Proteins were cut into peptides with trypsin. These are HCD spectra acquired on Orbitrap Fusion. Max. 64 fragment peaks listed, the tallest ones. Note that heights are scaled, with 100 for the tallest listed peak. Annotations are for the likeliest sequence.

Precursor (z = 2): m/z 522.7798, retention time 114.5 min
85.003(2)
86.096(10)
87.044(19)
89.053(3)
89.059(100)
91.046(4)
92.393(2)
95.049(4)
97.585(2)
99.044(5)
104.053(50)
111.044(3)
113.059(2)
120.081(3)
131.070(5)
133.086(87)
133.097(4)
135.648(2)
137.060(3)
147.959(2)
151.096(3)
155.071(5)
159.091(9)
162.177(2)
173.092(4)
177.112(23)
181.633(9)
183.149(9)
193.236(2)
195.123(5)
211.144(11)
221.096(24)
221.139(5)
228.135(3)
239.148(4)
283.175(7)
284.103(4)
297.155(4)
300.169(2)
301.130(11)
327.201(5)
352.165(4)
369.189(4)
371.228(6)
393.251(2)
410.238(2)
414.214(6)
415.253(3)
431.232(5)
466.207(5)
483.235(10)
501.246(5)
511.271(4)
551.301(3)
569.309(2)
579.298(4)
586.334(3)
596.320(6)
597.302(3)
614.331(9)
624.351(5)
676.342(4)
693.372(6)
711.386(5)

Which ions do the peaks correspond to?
[(221.10, "y(2)+"), (431.23, "y(4)+"), (301.13, "b(2)+"), (414.21, "b(3)+"), (501.25, "b(4)+"), (614.33, "b(5)+"), (711.39, "b(6)+"), (284.10, "b(2)-NH3+"), (483.24, "b(4)-H2O+"), (596.32, "b(5)-H2O+"), (597.30, "b(5)-NH3+"), (693.37, "b(6)-H2O+"), (586.33, "a(5)+"), (86.10, "imm. L/I"), (104.05, "imm. M"), (159.09, "imm. W")]

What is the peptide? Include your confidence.
WNLSLPIMA
How sure: secure, 99%

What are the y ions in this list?
y2 and y4.